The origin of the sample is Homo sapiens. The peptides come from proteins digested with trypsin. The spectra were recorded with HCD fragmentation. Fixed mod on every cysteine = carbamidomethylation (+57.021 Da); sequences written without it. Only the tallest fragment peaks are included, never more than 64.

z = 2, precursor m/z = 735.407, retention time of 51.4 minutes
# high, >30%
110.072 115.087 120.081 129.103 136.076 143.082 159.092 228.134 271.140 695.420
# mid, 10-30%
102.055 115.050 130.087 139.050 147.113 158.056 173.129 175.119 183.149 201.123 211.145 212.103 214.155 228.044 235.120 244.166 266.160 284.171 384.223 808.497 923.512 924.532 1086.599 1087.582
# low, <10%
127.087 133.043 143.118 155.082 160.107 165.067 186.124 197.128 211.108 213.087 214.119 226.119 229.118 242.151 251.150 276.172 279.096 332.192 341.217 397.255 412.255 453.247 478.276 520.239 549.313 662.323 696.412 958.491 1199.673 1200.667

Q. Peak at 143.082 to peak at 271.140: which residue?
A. The gap is 128.058, which matches glutamine (Q), residue mass 128.059.

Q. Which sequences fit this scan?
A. [+43.0058]-VQLYDLGLQIHK, 99%

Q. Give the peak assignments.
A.
271.140  b2
129.103  y1-H2O
143.082  b1
115.087  a1
110.072  Imm-H
136.076  Imm-Y
695.420  y6
147.113  y1
284.171  y2
1086.599  y9
130.087  y1-NH3
384.223  b3
808.497  y7
201.123  internal DL-CO
266.160  y2-H2O
214.155  internal QL-CO
229.118  internal DL
242.151  internal QL
412.255  internal LGLQ
1200.667  y10 13C
251.150  internal IH
1199.673  y10
397.255  y3
520.239  internal QLYD
279.096  internal YD
662.323  b5

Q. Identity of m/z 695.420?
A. m/z: 695.420 | Ion: y6 | Description: the last 6 residues (GLQIHK), charge 1+

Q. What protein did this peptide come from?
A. Lipopolysaccharide-binding protein (LBP, P18428), residues 456 to 467.

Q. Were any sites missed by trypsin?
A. No site was missed.

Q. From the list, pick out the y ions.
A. y1, y2, y3, y6, y7, y9 and y10.